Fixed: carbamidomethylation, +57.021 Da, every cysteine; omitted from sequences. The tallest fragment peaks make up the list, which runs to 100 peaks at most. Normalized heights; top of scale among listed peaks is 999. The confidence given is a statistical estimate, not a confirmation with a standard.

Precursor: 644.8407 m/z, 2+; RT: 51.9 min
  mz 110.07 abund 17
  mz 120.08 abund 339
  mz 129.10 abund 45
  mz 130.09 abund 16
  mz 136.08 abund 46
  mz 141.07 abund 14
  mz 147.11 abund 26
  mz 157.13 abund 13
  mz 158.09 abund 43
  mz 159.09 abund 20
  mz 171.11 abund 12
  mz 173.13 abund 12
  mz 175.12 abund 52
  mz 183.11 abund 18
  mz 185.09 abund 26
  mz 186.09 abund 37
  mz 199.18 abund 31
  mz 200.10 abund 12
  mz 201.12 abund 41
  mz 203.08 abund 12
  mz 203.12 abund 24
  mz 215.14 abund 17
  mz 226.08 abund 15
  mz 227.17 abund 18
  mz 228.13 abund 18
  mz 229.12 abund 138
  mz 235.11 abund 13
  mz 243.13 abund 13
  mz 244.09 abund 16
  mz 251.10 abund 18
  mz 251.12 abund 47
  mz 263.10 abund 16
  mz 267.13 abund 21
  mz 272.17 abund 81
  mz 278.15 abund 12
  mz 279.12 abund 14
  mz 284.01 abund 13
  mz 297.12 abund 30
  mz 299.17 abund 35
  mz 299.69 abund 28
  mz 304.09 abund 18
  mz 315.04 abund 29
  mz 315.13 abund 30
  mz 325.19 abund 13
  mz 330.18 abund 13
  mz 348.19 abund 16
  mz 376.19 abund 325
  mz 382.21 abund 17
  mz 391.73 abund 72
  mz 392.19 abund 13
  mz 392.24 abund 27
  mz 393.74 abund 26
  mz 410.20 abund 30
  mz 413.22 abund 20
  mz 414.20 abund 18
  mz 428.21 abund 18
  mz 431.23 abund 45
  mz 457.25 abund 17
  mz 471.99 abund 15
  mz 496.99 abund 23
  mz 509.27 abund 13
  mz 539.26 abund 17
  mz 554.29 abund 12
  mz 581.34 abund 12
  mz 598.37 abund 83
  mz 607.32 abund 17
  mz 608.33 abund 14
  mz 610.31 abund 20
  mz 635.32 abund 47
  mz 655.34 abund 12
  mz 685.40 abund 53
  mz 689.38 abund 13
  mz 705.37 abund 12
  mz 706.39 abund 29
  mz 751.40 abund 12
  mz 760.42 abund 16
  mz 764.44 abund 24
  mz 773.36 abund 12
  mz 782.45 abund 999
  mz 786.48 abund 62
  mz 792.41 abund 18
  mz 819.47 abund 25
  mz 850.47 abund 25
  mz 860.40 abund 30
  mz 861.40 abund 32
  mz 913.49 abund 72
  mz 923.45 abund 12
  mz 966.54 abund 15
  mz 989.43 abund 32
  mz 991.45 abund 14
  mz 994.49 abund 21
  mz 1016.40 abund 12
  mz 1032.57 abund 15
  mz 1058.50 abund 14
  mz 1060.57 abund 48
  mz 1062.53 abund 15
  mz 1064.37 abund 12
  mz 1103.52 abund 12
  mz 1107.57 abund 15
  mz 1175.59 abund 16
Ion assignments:
175.12	y1
598.37	y5
299.69	y5++
685.40	y6
782.45	y7
391.73	y7++
913.49	y8
457.25	y8++
1060.57	y9
1175.59	y10
229.12	b2
376.19	b3
158.09	y1-NH3
581.34	y5-NH3
764.44	y7-H2O
201.12	a2
348.19	a3
185.09	internal PS
228.13	internal QV
235.11	internal DF-CO
263.10	internal DF
279.12	internal FM
325.19	internal PQV
509.27	internal PSPQV
120.08	imm F
Putative peptide: LDFMPSPQVVR [99%]
Molecular formula: C58H93N15O16S
Calculated mass: 1287.6645 Da
Precursor error: +1.8 ppm
Backbone bonds with an ion: 7 of 10
Order taken from the database: P7-V10

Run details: Sample: Homo sapiens. Fragmentation: HCD.